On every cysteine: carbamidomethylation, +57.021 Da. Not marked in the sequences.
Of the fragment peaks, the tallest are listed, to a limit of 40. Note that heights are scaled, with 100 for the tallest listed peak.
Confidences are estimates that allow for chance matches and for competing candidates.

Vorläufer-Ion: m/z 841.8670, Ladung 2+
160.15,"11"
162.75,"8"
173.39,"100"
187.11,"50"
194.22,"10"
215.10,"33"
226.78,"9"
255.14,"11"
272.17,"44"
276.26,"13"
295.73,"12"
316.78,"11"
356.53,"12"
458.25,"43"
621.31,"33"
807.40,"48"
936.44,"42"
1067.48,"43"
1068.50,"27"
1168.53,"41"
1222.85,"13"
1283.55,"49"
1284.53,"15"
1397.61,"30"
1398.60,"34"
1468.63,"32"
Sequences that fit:
1. DVANDTMEWYWPR | 99%
Chemical formula: C76H103N19O23S
Monoisotopic mass: 1681.7195 Da
Precursor error: -0.0 ppm
Backbone bonds with an ion: 10 of 12
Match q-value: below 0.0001
Precursor neutral mass: 1681.719 Da
Residues the ladder does not order: D1-V2, P12-R13
Peak annotations: a2 187.11 | b2 215.10 | y2-17 255.14 | y2 272.17 | y3 458.25 | y4 621.31 | y5 807.40 | y6 936.44 | y7 1067.48 | y8 1168.53 | y9 1283.55 | y10 1397.61 | y11 1468.63

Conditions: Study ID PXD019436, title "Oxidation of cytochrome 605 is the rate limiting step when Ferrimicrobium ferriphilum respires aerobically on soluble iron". Sample species: Ferrimicrobium acidiphilum DSM 19497. Conditions of this sample: strain: DSM 19497; material: cells. Proteins were cut into peptides with trypsin. Instrument and fragmentation method: Orbitrap Fusion, HCD.